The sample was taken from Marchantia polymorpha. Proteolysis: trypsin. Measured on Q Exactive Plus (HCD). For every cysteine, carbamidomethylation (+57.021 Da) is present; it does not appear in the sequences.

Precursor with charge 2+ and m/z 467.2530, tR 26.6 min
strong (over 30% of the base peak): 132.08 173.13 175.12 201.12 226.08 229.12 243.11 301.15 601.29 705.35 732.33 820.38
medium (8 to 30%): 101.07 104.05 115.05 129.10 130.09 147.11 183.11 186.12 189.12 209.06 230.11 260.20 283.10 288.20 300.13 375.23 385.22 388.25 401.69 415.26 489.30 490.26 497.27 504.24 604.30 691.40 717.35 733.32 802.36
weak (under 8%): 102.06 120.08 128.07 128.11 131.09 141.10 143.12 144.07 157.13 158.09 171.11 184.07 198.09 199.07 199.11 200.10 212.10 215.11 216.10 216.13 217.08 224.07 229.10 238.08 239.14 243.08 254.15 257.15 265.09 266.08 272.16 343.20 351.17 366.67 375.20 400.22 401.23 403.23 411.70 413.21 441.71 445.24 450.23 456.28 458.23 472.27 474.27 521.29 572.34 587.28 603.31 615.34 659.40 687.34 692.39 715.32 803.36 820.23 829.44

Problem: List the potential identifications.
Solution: QNGLSSSLK (secure, 98%)

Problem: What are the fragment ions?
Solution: y1 = 147.11 | y2 = 260.20 | y5 = 521.29 | y7 = 691.40 | b2 = 243.11 | b3 = 300.13 | b4 = 413.21 | b6 = 587.28 | y1-H2O = 129.10 | y1-NH3 = 130.09 | b2-NH3 = 226.08 | b3-NH3 = 283.10 | a1 = 101.07 | a2 = 215.11 | a4 = 385.22
Probably mixed in: LDTNDSLR (2+, m/z 467.23): y1 = 175.12 | b2 = 229.12 | y2 = 288.20 | y3 = 375.23 | y5 = 604.30 | y6 = 705.35 | y7 = 820.38